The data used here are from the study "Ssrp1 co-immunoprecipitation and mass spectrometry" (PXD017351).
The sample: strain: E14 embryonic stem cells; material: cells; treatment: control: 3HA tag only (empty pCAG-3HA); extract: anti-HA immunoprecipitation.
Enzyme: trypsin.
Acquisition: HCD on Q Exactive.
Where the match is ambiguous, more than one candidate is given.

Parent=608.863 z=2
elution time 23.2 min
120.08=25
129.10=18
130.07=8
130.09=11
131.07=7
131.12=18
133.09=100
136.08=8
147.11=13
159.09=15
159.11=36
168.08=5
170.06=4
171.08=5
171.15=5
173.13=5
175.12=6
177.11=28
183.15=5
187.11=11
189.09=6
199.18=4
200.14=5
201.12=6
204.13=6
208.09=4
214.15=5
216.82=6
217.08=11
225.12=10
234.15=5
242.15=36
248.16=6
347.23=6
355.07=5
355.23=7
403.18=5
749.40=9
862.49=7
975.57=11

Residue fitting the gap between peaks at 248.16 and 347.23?
The residue matching the gap of 99.07 is valine (V), residue mass 99.07.

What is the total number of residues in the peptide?
11 residues.

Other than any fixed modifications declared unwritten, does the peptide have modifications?
No modification to report.

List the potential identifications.
LQLLSSEVVTK
Confidence in the match: 0.99
Next best: none in contention

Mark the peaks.
y1 +K: 147.11
y2 +T: 248.16
y3 +V: 347.23
y7: 749.40
y8 +L: 862.49
y9 +L: 975.57
b2 +LQ: 242.15
b3 +L: 355.23
y1-H2O: 129.10
y1-NH3: 130.09
b2-NH3: 225.12
a2: 214.15
internal SSEV: 403.18

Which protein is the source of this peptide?
LEK1 (Cenpf, Q155P7), residues 731 to 741.

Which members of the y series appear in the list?
y1, y2, y3, y7, y8 and y9.